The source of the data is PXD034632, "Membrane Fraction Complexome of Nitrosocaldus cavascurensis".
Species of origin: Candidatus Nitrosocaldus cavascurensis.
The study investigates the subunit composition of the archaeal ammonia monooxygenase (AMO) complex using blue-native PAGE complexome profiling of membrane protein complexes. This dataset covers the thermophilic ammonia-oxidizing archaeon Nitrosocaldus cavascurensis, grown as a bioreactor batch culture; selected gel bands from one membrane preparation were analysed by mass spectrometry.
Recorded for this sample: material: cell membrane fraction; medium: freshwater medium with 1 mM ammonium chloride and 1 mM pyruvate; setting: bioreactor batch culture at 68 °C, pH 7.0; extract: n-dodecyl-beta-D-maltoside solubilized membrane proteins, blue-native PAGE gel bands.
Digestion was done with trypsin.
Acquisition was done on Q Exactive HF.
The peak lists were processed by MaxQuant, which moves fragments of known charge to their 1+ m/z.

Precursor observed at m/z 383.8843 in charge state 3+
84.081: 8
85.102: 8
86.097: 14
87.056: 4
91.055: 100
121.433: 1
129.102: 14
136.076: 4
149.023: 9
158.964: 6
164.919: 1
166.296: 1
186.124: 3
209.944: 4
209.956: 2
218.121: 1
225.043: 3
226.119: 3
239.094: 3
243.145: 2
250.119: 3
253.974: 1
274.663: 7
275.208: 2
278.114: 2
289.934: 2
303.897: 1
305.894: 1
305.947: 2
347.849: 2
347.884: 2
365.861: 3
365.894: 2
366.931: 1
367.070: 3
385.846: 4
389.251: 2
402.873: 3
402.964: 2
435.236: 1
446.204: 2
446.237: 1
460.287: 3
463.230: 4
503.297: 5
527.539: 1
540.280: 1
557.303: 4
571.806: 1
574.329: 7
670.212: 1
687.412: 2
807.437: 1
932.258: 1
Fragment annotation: y2 +KK = 275.208, y3 +N = 389.251, y4 +A = 460.287, y5 +N = 574.329, y6 +L = 687.412, b2 +GK = 186.124, b4 +NY = 463.230, y1-H2O = 129.102, y5-NH3 = 557.303, b4-NH3 = 446.204, a4 = 435.236, Imm-K-NH3 = 84.081, Imm-L/I = 86.097, Imm-N = 87.056, Imm-Y = 136.076
Call: GKNYLNANKK (prob. 99%)
Mods: none; Formula: C50H84N16O15; Calculated mass: 1148.6302 Da; Explained intensity: 27%; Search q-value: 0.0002; From protein: TPR repeat protein (NCAV_0407, A0A2K5APM4); Protein positions: 363-372; Observed mass: 1148.631 Da; Order taken from the database: G1-K2, N3-Y4